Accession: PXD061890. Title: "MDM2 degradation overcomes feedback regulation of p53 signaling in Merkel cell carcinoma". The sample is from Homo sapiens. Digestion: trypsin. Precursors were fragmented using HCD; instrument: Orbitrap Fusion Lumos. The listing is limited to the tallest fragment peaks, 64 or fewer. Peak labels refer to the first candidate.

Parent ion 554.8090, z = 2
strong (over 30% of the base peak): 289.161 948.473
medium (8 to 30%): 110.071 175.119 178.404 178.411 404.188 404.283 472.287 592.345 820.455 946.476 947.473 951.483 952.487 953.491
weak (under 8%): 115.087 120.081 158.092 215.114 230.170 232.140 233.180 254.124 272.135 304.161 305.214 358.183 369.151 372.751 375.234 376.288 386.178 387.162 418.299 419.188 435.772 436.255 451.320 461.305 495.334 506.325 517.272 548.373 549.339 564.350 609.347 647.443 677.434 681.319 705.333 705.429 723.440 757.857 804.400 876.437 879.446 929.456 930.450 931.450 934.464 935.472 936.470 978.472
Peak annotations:
  175.119 y1
  232.140 y2
  289.161 y3
  404.188 y4
  517.272 y5
  705.333 y7
  404.283 b1
  461.305 b2
  592.345 b3
  705.429 b4
  820.455 b5
  158.092 y1-NH3
  215.114 y2-NH3
  272.135 y3-NH3
  386.178 y4-H2O
  387.162 y4-NH3
  376.288 a1
  564.350 a3
  677.434 a4
  305.214 intact tag
Leading candidate: [+304.2071]-VGMLN[+0.9840]GGR
Reliability: secure, 99%
Modifications: a TMTpro tag on the N-terminus and deamidation on N5 | Theoretical neutral mass: 1107.6031 Da | Explained intensity: 47% | Source protein: SEC23-interacting protein (SEC23IP, Q9Y6Y8) | Neutral mass: 1107.603 Da | Order not fixed by the main ion series: none